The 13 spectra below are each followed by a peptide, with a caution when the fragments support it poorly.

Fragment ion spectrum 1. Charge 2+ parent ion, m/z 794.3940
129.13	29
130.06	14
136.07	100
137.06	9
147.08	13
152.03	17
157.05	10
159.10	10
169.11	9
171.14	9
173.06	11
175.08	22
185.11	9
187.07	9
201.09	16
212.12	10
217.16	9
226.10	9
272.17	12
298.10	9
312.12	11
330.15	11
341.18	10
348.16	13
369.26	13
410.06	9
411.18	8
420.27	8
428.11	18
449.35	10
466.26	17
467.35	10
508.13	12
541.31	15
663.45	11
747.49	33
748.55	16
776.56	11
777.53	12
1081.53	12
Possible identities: no confident match

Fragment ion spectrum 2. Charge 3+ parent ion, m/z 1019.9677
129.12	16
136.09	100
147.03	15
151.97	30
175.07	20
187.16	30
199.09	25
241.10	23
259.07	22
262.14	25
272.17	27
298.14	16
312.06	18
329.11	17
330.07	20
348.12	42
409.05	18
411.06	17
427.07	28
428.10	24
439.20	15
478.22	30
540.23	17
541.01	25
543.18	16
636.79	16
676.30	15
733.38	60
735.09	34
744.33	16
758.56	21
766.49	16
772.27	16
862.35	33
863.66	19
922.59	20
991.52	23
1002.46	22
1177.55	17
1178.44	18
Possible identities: no peptide assigned

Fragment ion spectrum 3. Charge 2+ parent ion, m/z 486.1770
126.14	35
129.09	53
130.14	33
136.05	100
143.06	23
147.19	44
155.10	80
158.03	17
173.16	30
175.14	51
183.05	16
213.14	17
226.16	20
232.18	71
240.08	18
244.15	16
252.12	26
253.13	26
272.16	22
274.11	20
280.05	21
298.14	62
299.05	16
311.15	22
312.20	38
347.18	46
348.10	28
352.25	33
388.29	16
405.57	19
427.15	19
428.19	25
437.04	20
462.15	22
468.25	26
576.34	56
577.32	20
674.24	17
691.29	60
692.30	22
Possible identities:
1) S(ph)LDNDDGR (99%)
Molecular formula: C33H55N12O20P
Organism: Mus musculus
Order not shown by the fragments: S1-L2
Assignments: 175.14 is y(1); 183.05 is b(2)-H3PO4; 232.18 is y(2); 298.14 is b(3)-H3PO4; 347.18 is y(3); 462.15 is y(4); 576.34 is y(5); 577.32 is y(5) iso1; 674.24 is y(6)-NH3; 691.29 is y(6); 692.30 is y(6) iso1

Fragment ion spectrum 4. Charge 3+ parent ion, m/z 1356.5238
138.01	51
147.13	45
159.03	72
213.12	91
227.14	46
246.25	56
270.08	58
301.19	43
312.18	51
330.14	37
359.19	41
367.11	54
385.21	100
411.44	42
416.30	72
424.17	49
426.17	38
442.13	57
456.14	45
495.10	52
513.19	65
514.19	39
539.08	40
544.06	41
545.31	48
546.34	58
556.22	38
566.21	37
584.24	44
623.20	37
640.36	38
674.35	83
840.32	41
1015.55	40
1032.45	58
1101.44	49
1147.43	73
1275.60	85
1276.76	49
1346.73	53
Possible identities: no confident match

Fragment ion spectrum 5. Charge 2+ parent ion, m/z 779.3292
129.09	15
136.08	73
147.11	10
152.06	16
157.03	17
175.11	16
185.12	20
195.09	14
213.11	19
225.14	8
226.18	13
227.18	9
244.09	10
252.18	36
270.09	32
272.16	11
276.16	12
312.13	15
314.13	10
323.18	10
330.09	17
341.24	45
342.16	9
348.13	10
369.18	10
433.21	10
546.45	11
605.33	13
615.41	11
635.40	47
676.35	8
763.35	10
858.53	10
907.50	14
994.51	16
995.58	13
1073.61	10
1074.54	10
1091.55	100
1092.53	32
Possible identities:
1) (ac)-S(ph)TGVPSGSSAATGSNR (60%)
2) (ac)-ST(ph)GVPSGSSAATGSNR (40%)
The doubt is over which residue is modified.
Organism: Mus musculus
Assignments, taking the likeliest candidate: 175.11 is y(1); 213.11 is b(2)-H3PO4; 270.09 is b(3)-H3PO4; 272.16 is y(2)-NH3; 369.18 is b(4)-H3PO4; 433.21 is y(4); 546.45 is y(12)++; 605.33 is y(6); 676.35 is y(7); 763.35 is y(8); 907.50 is y(10); 994.51 is y(11); 1073.61 is y(12)-H2O; 1091.55 is y(12); 1092.53 is y(12) iso1

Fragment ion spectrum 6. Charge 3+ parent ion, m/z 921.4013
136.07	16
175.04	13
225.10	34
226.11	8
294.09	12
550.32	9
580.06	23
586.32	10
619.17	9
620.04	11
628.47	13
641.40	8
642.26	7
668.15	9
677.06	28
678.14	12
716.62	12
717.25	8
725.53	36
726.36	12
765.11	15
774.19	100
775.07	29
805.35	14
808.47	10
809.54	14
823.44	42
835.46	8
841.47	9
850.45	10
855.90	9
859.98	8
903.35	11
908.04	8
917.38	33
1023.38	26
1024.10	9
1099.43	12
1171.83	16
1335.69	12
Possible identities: unidentified

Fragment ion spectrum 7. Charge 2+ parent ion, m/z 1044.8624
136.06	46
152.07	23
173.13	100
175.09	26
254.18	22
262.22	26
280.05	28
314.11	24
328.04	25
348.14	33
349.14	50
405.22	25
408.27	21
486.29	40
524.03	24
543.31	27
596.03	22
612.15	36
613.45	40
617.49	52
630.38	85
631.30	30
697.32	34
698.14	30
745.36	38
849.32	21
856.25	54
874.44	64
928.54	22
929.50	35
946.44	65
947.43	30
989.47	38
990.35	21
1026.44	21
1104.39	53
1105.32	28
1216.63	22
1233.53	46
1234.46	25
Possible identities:
1) S(ph)LDDSEEEDDEDSGHSSR (65%)
2) SLDDS(ph)EEEDDEDSGHSSR (30%)
The doubt is over which residue is modified.
Organism: Mus musculus
Assignments, taking the likeliest candidate: 175.09 is y(1); 262.22 is y(2); 349.14 is y(3); 486.29 is y(4); 543.31 is y(5); 617.49 is y(11)++; 630.38 is y(6); 631.30 is y(6) iso1; 745.36 is y(7); 856.25 is b(7); 874.44 is y(8); 989.47 is y(9); 990.35 is y(9) iso1; 1104.39 is y(10); 1105.32 is y(10) iso1; 1233.53 is y(11); 1234.46 is y(11) iso1

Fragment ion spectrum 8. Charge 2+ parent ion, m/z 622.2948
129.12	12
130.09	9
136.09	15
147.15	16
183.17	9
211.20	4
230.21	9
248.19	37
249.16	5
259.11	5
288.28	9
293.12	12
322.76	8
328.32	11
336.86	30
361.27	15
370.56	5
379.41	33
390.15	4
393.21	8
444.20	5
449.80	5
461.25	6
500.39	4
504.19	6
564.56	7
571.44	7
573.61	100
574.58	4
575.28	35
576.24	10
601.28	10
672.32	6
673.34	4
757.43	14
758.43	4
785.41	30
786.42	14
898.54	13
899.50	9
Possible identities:
1) KEET(ph)CLVGGVK as its M+1 isotope (98%)
Molecular formula: C49H88N13O20PS
Order not shown by the fragments: K1-V10
Assignments: 129.12 is y(1)-H2O; 147.15 is y(1); 230.21 is a(2) or y(5)++; 444.20 is y(9)-H3PO4++; 785.41 is b(7)-H3PO4; 786.42 is b(7)-H3PO4 iso1

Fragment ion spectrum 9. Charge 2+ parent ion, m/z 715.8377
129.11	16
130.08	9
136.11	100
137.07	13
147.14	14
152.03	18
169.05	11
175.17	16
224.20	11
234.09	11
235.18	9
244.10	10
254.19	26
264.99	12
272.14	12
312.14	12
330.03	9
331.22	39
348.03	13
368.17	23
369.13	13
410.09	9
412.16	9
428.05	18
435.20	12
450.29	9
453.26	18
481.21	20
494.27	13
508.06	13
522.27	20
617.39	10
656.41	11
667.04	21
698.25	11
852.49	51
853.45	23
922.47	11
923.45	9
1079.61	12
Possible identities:
1) S(ph)PSGGLPVSTHPSK (90%)
2) SPS(ph)GGLPVSTHPSK (5%)
The doubt is over which residue is modified.
Molecular formula: C58H96N17O23P
Organism: Mus musculus
Order not shown by the fragments: S1-P2, G4-L6, P7-V8, S9-H11
Assignments, taking the likeliest candidate: 129.11 is y(1)-H2O; 147.14 is y(1); 234.09 is y(2); 254.19 is b(3)-H3PO4; 264.99 is b(2); 331.22 is y(3); 368.17 is b(5)-H3PO4; 450.29 is y(4)-H2O; 481.21 is b(6)-H3PO4; 656.41 is y(6); 667.04 is prec-H3PO4++; 852.49 is y(8); 853.45 is y(8) iso1; 1079.61 is y(11)

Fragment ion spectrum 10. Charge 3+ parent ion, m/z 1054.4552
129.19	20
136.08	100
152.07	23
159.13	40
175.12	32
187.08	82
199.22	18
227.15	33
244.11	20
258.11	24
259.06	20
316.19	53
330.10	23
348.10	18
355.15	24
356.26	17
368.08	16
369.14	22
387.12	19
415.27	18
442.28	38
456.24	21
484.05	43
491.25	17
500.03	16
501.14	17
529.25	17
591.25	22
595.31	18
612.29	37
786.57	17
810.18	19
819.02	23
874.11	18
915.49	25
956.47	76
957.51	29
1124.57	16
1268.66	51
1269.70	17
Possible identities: unknown

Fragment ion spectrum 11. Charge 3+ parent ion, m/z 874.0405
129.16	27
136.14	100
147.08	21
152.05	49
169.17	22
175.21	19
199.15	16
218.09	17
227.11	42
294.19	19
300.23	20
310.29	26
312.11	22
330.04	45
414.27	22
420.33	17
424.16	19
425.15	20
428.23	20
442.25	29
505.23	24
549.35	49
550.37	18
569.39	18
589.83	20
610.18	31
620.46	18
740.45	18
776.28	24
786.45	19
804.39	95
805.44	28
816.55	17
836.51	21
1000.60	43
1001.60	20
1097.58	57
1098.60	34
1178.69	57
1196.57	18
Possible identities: no peptide assigned

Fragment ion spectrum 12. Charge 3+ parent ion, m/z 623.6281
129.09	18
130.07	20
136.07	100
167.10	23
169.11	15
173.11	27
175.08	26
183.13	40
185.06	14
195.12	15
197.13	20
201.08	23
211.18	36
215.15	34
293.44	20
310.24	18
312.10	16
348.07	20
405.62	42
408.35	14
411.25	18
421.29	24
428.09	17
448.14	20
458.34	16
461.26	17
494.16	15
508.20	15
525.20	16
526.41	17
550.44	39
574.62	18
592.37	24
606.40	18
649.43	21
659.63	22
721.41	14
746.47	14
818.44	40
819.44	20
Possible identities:
1) AEPLVTETDS(ph)PVEVFR (90%)
2) AEPLVT(ph)ETDSPVEVFR (5%)
The doubt is over which residue is modified.
Molecular formula: C79H126N19O31P
Organism: Mus musculus
Order not shown by the fragments: A1-E2, P3-L4, V5-S10, V14-F15
Assignments, taking the likeliest candidate: 173.11 is a(2); 175.08 is y(1); 183.13 is b(2)-H2O; 201.08 is b(2); 211.18 is y(3)++; 411.25 is b(4); 421.29 is y(3); 550.44 is y(4); 649.43 is y(5); 746.47 is y(6)

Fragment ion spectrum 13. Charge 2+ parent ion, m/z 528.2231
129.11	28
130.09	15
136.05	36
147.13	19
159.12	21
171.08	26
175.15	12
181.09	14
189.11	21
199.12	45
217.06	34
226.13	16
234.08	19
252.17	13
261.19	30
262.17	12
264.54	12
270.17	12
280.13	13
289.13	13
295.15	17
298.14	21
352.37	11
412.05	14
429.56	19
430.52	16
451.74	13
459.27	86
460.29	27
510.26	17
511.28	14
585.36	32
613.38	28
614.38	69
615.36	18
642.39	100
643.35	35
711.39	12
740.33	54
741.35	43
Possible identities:
1) ESVGGS(ph)PQSK (98%)
Molecular formula: C39H67N12O20P
Organism: Mus musculus
Order not shown by the fragments: E1-S2, G4-S6, P7-Q8
Assignments: 129.11 is y(1)-H2O; 147.13 is y(1); 189.11 is a(2); 199.12 is b(2)-H2O; 217.06 is b(2); 234.08 is y(2); 298.14 is b(3)-H2O; 459.27 is y(4); 460.29 is y(4) iso1; 585.36 is y(6)-H3PO4; 642.39 is y(7)-H3PO4; 643.35 is y(7)-H3PO4 iso1; 740.33 is y(7)

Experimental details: This sample is of Mus musculus origin. Mass spectrometer used: Orbitrap Fusion Lumos. Expect fragment mass errors of up to 0.5 m/z.